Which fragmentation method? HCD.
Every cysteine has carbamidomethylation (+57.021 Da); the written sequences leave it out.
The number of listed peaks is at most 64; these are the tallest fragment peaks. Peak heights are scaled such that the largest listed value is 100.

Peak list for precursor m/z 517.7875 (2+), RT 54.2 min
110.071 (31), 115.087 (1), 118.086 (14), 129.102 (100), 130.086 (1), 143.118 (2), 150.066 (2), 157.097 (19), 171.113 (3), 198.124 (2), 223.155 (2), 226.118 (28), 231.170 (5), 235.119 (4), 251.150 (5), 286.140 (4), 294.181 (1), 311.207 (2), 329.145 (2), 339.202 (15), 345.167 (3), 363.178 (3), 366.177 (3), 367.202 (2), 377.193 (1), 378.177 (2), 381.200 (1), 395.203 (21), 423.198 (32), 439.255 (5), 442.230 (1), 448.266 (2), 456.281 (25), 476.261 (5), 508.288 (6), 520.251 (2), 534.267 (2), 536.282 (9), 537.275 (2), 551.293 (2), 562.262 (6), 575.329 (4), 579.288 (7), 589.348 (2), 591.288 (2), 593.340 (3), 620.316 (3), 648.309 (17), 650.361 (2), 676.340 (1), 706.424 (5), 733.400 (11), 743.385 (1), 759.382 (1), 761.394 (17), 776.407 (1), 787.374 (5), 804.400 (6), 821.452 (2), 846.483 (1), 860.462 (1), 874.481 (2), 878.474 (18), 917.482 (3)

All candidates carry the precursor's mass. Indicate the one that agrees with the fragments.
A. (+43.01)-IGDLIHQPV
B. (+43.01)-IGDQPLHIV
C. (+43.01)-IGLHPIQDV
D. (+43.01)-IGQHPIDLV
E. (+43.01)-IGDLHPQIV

The answer is (+43.01)-IGDLHPQIV, option E.

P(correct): 99%
Matched peaks: y(1) 118.086, y(2) 231.170, y(4) 456.281, y(5) 593.340, y(6) 706.424, y(7) 821.452, y(8) 878.474, b(1) 157.097, b(3) 329.145, b(4) 442.230, b(5) 579.288, b(6) 676.340, b(7) 804.400, b(8) 917.482, y(4)-NH3 439.255, y(8)-H2O 860.462, b(7)-NH3 787.374, a(1) 129.102, a(5) 551.293, a(7) 776.407, internal PQ-CO 198.124, internal LH-CO 223.155, internal PQ 226.118, internal HP 235.119, internal LH 251.150, internal GDL 286.140, internal PQI 339.202, internal HPQ 363.178, internal DLH 366.177, internal GDLH 423.198, internal LHPQ 476.261, immonium H 110.071